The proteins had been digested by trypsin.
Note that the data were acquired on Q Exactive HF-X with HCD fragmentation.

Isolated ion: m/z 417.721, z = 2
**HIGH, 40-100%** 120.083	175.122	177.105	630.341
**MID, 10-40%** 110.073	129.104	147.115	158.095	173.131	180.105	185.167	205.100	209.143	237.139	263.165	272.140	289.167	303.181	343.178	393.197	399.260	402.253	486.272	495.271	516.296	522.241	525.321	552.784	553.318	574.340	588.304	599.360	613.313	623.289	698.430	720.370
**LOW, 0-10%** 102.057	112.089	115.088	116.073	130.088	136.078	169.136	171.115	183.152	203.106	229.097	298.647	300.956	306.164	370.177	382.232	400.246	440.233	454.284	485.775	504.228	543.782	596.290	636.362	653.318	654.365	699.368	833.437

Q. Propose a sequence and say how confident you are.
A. GFNNINR
Match confidence: 99%

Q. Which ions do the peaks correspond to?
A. imm R-NH3 112.089; imm F 120.083; y1-NH3+ 158.095; y1+ 175.122; a2+ 177.105; b2+ 205.100; y2-NH3+ 272.140; y2+ 289.167; y3+ 402.253; y4+ 516.296; y5-NH3+ 613.313; y5+ 630.341

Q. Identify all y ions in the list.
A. y1, y2, y3, y4 and y5.